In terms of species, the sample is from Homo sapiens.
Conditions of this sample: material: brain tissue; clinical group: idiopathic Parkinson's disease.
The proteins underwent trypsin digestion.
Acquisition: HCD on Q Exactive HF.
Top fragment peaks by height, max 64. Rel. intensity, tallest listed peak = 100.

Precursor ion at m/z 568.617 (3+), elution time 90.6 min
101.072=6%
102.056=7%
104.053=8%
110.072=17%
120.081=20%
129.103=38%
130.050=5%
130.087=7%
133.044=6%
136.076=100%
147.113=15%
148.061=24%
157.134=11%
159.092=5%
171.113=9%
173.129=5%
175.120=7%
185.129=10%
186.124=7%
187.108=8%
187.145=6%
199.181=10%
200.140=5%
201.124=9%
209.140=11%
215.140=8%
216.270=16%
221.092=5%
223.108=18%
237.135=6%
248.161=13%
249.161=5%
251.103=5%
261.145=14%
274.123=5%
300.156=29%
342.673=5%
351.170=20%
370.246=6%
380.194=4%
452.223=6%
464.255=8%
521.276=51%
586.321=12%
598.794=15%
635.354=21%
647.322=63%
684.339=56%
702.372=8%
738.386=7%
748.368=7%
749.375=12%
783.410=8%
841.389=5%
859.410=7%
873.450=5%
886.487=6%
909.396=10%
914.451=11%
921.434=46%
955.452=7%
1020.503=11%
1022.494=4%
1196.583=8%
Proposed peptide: KIQESYGDVYGICTK [high, 99%]
PTMs: none | Formula: C75H118N18O25S | Backbone bonds with an ion: 10 of 14 | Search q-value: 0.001 | Source protein: Plasma membrane calcium-transporting ATPase 1 (ATP2B1, P20020) | Species: Homo sapiens | Precursor neutral mass: 1702.829 Da | Order taken from the database: K1-Q3, E4-S5, G7-D8
Annotated peaks: Imm-Q 101.072 | Imm-E 102.056 | y(1)-H2O 129.103 | y(1)-NH3 130.087 | Imm-Y 136.076 | y(1) 147.113 | internal-GI 171.113 | internal-YG 221.092 | internal-SY-CO 223.108 | y(2) 248.161 | internal-SY 251.103 | y(5)++ 261.145 | internal-GIC 274.123 | y(6)++ 342.673 | y(3) 351.170 | b(3) 370.246 | y(4) 464.255 | y(5) 521.276 | b(5) 586.321 | y(6) 684.339 | y(7) 783.410 | b(8) 921.434 | y(9) 955.452 | b(9) 1020.503